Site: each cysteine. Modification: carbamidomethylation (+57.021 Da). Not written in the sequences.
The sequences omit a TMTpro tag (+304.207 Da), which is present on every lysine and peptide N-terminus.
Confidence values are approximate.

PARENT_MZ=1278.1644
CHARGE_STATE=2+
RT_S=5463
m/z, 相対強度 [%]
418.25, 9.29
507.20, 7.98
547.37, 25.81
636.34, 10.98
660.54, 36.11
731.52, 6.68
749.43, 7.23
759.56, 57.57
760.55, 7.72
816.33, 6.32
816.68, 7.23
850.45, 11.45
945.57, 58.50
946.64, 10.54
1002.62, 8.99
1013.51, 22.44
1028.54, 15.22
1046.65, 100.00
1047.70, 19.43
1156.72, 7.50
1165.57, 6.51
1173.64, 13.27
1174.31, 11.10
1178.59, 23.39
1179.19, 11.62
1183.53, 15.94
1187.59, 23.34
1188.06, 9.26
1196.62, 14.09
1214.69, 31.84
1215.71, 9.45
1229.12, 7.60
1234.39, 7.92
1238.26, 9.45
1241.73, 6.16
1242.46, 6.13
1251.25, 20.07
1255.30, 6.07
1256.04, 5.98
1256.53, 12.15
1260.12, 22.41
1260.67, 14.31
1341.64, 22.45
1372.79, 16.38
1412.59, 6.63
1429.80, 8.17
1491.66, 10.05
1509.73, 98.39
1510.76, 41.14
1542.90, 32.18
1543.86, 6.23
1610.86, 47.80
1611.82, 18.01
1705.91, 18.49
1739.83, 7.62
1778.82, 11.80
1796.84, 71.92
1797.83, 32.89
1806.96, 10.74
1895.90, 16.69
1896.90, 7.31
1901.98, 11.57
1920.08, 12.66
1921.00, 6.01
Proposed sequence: LELVGETPAGTGIYTIESTHY (secure)
Modifications: only the fixed ones
Chemical formula: C109[13C]7H180N24[15N]2O38
Error: +0.6 ppm
Share of listed intensity explained: 83%
Bonds covered: 17 of 20
Cleavage: one end was not made by the enzyme
Identified fragments:
y4: 507.20
y5 +E: 636.34
y6 +I: 749.43
y7 +T: 850.45
y8 +Y: 1013.51
y10 +GI: 1183.53
y12 +GT: 1341.64
y13 +A: 1412.59
y14 +P: 1509.73
y15 +T: 1610.86
y16 +E: 1739.83
y17 +G: 1796.84
y18 +V: 1895.90
b1 +L: 418.25
b2 +E: 547.37
b3 +L: 660.54
b4 +V: 759.56
b5 +G: 816.68
b6 +E: 945.57
b7 +T: 1046.65
b9 +PA: 1214.69
b11 +GT: 1372.79
b12 +G: 1429.80
b13 +I: 1542.90
b14 +Y: 1705.91
b15 +T: 1806.96
b16 +I: 1920.08
b20^2: 1187.59
y10-18: 1165.57
y14-18: 1491.66
y17-18: 1778.82
b7-18: 1028.54
b9-18: 1196.62
b16-18: 1901.98
a4: 731.52
b4+i: 760.55
b6+i: 946.64
b7+i: 1047.70
b9+i: 1215.71
y14+i: 1510.76
b13+i: 1543.86
y15+i: 1611.82
y17+i: 1797.83
y18+i: 1896.90
b16+i: 1921.00

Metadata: Derived from Streptomyces formicae. The sample: material: whole-cell biomass; medium: SFM agar; time: 5 days growth. Digestion protease: trypsin. Instrument: Orbitrap Eclipse (fragmentation by CID). MS2 resolution: low (0.5 m/z tolerance).